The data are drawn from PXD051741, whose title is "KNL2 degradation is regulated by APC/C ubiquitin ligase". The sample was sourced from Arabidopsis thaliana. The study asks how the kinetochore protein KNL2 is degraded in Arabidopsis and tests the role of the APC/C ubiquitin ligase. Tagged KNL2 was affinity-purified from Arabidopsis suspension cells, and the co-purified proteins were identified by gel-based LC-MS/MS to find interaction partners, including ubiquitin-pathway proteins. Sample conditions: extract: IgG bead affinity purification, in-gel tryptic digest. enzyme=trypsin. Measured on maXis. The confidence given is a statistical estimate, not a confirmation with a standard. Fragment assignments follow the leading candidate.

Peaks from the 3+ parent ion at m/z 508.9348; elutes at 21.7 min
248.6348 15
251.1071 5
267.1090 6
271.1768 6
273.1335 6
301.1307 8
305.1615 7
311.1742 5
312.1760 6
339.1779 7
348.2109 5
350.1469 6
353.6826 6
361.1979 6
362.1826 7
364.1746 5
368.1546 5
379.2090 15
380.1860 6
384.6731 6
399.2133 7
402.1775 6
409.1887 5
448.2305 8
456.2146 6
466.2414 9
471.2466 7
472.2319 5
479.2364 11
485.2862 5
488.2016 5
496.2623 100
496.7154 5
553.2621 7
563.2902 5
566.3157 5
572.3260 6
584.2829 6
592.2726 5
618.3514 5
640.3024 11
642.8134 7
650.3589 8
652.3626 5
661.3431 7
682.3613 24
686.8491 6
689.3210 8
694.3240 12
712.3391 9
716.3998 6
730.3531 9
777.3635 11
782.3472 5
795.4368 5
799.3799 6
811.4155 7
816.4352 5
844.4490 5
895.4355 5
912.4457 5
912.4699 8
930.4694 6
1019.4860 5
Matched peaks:
mz,ion
248.6348,y4^2+
273.1335,int(HY-28)
301.1307,int(HY)
312.1760,y2
361.1979,b3-18
362.1826,b3-17
379.2090,b3
399.2133,y3
402.1775,int(HYT)
479.2364,y4-17
496.2623,y4
682.3613,y6
712.3391,b6-18
730.3531,b6
795.4368,y7
912.4457,b8-18
930.4694,b8
Candidate: LQHYTSISVPSHR - 0.99
Mods: none
Chemical formula: C67H105N21O20
Calculated monoisotopic mass: 1523.7845 Da
Intensity explained: 46%
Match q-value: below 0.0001